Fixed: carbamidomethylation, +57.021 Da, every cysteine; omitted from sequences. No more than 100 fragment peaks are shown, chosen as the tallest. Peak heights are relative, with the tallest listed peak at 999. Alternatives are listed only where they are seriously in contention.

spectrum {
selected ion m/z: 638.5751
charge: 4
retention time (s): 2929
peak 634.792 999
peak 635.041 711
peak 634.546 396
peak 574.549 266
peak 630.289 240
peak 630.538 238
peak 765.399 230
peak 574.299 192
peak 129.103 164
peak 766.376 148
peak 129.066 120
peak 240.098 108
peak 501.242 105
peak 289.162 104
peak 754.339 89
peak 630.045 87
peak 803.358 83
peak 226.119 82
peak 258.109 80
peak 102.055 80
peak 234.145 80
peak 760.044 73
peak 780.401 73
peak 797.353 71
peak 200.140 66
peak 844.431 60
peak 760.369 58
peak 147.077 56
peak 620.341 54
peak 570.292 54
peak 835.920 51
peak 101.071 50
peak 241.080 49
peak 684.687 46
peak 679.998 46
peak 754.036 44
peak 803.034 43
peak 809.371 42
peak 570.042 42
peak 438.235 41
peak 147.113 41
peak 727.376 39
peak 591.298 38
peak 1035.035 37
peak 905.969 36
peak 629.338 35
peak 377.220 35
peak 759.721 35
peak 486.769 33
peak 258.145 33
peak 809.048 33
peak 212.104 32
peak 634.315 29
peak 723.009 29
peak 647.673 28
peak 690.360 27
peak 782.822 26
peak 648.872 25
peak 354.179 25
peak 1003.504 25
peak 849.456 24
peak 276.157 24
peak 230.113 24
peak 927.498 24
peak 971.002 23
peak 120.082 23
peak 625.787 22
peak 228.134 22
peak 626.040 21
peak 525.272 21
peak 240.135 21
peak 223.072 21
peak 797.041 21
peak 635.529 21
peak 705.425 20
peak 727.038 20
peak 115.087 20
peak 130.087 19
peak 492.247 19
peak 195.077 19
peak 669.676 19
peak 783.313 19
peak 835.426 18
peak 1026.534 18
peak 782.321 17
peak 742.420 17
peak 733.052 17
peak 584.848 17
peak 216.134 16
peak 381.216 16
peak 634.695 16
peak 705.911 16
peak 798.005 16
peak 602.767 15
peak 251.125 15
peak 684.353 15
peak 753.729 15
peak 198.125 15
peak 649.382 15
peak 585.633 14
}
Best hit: EQPQQNECQIQKLNALKPDNR (confidence 0.99)
Modifications: only the fixed ones
Molecular formula: C105H175N35O37S
Calculated monoisotopic mass: 2550.2609 Da
Precursor error: +4.1 ppm
Annotated peaks:
289.162: y2 +NR
501.242: y4 +PD
251.125: y4++
629.338: y5 +K
742.420: y6 +L
927.498: y8 +NA
584.848: y10++ +KL
648.872: y11++ +Q
705.425: y12++ +I
849.456: y14++ +CQ
971.002: y16++ +NE
647.673: y16+++
1035.035: y17++ +Q
690.360: y17+++
733.052: y18+++ +Q
765.399: y19+++ +P
574.299: y19++++
258.109: b2 +EQ
684.353: b17+++
1026.534: y17-NH3++
240.098: b2-H2O
241.080: b2-NH3
102.055: a1
230.113: a2
634.315: precursor-NH3++++
101.071: immonium Q
574.549: y19++++ 13C

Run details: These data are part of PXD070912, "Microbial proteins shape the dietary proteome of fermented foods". Proteins were cut into peptides with trypsin. Data were collected with HCD fragmentation on Orbitrap Exploris 480.